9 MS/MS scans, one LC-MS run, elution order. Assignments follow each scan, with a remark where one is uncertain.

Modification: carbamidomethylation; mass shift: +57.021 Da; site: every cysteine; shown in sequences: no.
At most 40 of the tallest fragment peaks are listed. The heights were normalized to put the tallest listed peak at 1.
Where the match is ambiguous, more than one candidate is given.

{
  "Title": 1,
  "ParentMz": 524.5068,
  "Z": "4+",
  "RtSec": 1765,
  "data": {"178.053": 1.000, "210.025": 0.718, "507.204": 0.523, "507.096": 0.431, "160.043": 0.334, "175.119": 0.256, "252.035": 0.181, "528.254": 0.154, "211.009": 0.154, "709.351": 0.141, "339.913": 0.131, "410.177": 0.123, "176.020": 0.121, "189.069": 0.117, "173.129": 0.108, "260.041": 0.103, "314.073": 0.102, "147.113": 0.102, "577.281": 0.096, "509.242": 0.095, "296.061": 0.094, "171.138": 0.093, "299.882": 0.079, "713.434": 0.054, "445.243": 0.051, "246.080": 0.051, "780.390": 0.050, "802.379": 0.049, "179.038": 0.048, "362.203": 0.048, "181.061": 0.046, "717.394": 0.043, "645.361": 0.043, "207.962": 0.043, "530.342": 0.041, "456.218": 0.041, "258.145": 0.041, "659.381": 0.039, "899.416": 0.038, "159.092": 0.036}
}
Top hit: RQWESRPDPYASLM(+15.99)SQK
Match confidence: highly likely, 90%
Other contenders: none close
Calculated mass: 2093.9953 Da
Identified fragments:
  147.113 y1
  159.092 imm. W
  258.145 y2-NH3
  362.203 y3
  445.243 y4-CH4SO
  509.242 y4
  528.254 b8^2+
  645.361 y6-CH4SO
  709.351 y6
  780.390 y7

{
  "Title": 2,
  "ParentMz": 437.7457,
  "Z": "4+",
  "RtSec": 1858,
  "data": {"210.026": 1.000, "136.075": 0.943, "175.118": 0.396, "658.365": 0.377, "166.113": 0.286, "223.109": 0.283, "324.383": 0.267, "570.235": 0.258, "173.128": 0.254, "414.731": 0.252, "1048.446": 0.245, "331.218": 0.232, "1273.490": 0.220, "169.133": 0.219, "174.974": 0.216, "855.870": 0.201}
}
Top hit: FSRPVAVYSPVVDRR
Match confidence: highly likely, 90%
Other contenders: none close
Calculated mass: 1746.9529 Da
Taxon: Xenopus laevis
Identified fragments:
  136.075 imm. Y
  166.113 y2^2+
  175.118 y1
  331.218 y2
  658.365 b6

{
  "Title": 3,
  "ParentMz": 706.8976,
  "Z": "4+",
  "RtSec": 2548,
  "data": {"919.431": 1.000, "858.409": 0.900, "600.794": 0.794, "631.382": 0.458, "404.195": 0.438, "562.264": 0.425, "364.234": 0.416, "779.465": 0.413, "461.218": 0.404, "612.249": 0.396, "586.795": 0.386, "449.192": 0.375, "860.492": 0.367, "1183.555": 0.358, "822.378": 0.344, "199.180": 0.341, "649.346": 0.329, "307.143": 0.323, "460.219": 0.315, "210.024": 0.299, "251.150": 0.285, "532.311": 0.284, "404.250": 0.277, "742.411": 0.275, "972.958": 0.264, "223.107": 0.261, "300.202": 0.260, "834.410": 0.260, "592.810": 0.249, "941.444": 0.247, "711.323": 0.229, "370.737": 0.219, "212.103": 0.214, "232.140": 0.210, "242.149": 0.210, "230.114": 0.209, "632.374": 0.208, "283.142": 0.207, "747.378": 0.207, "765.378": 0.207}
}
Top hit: ILHGTTTVISHLHLIQEATQVQGTVK
Match confidence: about even, 60%
Other contenders: none close
Identified fragments:
  199.180 a2
  364.234 b3
  404.250 y4
  532.311 y5
  631.382 y6
  742.411 y7-NH3
  860.492 y8

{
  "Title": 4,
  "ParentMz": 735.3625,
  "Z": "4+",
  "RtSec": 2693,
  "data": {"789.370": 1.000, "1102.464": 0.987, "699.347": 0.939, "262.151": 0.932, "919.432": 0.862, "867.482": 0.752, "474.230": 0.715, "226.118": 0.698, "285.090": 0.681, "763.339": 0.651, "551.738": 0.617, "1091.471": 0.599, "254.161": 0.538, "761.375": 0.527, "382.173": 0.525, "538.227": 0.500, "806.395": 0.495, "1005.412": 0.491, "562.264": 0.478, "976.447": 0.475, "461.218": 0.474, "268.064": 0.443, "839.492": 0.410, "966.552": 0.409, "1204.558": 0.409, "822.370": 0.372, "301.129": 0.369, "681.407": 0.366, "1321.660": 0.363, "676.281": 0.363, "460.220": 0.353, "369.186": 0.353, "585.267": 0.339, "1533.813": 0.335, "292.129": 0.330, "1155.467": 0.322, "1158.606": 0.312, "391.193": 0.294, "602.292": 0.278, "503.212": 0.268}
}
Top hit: LVSRPQWVLYQYHIDYNPQM(+15.99)ESR
Match confidence: highly likely, 90%
Other contenders: none close
Calculated mass: 2937.4232 Da
Taxon: Xenopus laevis
Identified fragments:
  262.151 y2
  382.173 y6^2+
  391.193 y3
  474.230 y4-CH4SO
  538.227 y4
  602.292 y5-CH4SO
  681.407 b6
  763.339 y6
  839.492 a7
  867.482 b7
  966.552 b8
  976.447 y8-CH4SO
  1091.471 y9-CH4SO
  1155.467 y9
  1204.558 y10-CH4SO
  1533.813 b12

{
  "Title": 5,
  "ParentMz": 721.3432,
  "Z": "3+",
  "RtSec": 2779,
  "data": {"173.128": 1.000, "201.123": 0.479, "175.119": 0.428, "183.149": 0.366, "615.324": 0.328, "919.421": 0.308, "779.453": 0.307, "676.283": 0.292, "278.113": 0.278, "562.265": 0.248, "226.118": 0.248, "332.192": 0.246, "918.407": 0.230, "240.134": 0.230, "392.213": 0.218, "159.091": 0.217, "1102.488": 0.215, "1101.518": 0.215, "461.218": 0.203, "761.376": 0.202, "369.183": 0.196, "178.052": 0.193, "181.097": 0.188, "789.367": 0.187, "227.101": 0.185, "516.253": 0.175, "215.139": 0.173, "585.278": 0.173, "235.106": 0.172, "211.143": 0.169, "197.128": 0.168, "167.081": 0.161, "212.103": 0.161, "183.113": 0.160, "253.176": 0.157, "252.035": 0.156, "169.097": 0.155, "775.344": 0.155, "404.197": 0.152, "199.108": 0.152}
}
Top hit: TVSAFAPICNPTQCPWGQK
Match confidence: highly likely, 90%
Other contenders: none close
Calculated mass: 2161.0085 Da
Taxon: Xenopus laevis
Identified fragments:
  159.091 imm. W
  173.128 a2
  183.113 b2-H2O
  201.123 b2
  332.192 y3
  615.324 y5
  1101.518 y9

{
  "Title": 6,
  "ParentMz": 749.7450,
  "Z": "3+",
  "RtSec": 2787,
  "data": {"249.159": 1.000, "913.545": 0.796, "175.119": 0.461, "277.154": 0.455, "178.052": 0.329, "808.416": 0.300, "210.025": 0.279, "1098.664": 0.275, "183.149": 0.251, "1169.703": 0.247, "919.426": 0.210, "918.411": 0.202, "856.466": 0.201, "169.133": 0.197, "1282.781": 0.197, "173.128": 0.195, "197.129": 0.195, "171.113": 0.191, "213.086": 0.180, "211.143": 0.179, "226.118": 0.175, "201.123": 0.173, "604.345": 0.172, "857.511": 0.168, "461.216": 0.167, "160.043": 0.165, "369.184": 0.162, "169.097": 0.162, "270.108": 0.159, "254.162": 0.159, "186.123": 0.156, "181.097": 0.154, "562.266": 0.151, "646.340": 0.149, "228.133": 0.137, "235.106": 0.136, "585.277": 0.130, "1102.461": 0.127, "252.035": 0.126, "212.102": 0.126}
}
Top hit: YLVNDTCVLAGKPLVSASALR
Match confidence: highly likely, 90%
Other contenders: none close
Calculated mass: 2246.2093 Da
Taxon: Xenopus laevis
Identified fragments:
  175.119 y1
  249.159 a2
  277.154 b2
  604.345 y6
  913.545 y9
  1098.664 y11
  1169.703 y12
  1282.781 y13

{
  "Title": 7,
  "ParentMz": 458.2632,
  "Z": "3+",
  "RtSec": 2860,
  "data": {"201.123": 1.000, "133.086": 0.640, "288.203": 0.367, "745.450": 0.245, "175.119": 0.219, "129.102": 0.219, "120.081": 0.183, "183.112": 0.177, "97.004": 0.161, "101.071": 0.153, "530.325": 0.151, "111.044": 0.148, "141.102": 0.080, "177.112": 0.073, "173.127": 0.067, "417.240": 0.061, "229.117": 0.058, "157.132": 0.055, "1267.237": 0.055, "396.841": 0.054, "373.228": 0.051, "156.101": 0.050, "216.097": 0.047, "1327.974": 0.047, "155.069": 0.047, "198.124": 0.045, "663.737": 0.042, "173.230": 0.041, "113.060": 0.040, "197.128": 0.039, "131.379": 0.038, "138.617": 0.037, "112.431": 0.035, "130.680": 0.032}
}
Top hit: DLQSAISKLEIR
Match confidence: almost certain, 99%
Other contenders: none close
Calculated mass: 1371.7722 Da
Identified fragments:
  101.071 imm. Q
  175.119 y1
  201.123 a2
  216.097 internal QS
  229.117 b2
  288.203 y2
  373.228 y6^2+
  417.240 y3
  530.325 y4
  745.450 y6

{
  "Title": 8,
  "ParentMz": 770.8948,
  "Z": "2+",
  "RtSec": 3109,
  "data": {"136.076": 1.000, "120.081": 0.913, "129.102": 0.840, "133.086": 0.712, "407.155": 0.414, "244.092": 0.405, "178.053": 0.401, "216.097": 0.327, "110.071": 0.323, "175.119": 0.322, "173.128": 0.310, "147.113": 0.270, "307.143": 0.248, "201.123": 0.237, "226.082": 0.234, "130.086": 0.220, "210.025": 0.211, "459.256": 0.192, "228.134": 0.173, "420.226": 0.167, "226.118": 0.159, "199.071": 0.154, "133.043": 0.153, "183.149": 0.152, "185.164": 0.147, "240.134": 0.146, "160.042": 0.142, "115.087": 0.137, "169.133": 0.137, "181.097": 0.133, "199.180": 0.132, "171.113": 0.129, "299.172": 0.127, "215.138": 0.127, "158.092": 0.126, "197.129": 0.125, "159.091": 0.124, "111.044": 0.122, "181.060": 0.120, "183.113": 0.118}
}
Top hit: NEYVFNQLLLCK
Match confidence: highly likely, 90%
Other contenders: none close
Calculated mass: 1539.7756 Da
Taxon: Xenopus laevis
Identified fragments:
  120.081 imm. F
  129.102 y1-H2O
  130.086 y1-NH3
  133.043 imm. C(cam)
  136.076 imm. Y
  147.113 y1
  216.097 a2
  226.082 b2-H2O
  244.092 b2
  307.143 y2
  407.155 b3
  420.226 y3

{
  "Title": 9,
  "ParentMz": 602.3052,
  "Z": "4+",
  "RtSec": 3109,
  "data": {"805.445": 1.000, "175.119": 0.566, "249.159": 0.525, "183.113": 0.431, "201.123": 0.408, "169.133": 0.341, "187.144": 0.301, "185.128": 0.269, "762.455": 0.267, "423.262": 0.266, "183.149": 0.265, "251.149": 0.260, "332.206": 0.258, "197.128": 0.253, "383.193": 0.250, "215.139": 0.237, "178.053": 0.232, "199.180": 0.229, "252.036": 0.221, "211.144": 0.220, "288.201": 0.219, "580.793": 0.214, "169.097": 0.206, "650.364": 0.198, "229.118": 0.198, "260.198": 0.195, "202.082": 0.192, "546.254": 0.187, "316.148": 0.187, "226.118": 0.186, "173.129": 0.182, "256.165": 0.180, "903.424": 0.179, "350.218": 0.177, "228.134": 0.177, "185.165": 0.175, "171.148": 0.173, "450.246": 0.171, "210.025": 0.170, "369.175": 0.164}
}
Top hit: HVAEVLDYTKDEQLDSLFQR
Match confidence: about even, 50%
Other contenders: LYSDLAAALNSESQHPGIDYIK at M+1 - less likely, 15%
The evidence is split between these peptides.
Identified fragments, assuming the first:
  175.119 y1
  383.193 y6^2+
  450.246 y3
  650.364 y5

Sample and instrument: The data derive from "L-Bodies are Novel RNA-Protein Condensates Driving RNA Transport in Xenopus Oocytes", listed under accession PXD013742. Source species: Xenopus laevis. The study isolates L-bodies, RNA-protein condensates involved in RNA localization in Xenopus oocytes, and characterizes their proteome. Cross-linked stage II oocyte lysate was separated by size-exclusion chromatography, and void-volume fraction pools were immunoprecipitated with antibodies against an hnRNP protein or Staufen, or with control IgG, for LC-MS/MS. Recorded for this sample: material: oocyte lysate, cross-linked, size-exclusion void-volume fractions; time: stage II oocyte. Enzyme used for proteolysis: trypsin. Instrument: Q Exactive.